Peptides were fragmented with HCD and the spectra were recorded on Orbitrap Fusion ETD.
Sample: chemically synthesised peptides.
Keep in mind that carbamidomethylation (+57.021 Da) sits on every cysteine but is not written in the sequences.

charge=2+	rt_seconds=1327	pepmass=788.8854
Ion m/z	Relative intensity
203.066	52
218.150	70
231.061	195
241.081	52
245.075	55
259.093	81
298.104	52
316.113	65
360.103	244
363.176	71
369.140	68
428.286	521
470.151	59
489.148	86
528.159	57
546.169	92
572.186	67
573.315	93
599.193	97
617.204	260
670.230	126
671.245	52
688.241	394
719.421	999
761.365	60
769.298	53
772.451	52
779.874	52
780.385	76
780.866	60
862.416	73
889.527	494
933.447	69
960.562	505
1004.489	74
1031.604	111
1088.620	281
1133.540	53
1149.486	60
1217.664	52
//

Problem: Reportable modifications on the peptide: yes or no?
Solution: No reportable modification.

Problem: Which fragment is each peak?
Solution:
- 218.150: y2
- 428.286: y4
- 719.421: y7
- 889.527: y9
- 960.562: y10
- 1031.604: y11
- 1088.620: y12
- 1217.664: y13
- 231.061: b2
- 360.103: b3
- 489.148: b4
- 546.169: b5
- 617.204: b6
- 688.241: b7
- 1149.486: b12
- 528.159: b5-H2O
- 599.193: b6-H2O
- 670.230: b7-H2O
- 769.298: b8-H2O
- 203.066: a2
- 779.874: prec-H2O²⁺
- 241.081: internal EE-H2O
- 245.075: internal DE
- 259.093: internal EE
- 298.104: internal EEG-H2O
- 316.113: internal EEG
- 363.176: internal APGH
- 573.315: internal PGHPLA
- 780.385: prec-H2O²⁺ M+1

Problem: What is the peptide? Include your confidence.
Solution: DDEEGAAVAPGHPLAK
Confidence: 99%

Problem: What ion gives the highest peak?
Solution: m/z 719.421: y7, the last 7 residues (PGHPLAK), charge 1+.

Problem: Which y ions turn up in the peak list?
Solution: y2, y4, y7, y9, y10, y11, y12 and y13.

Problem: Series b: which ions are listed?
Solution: b2, b3, b4, b5, b6, b7 and b12.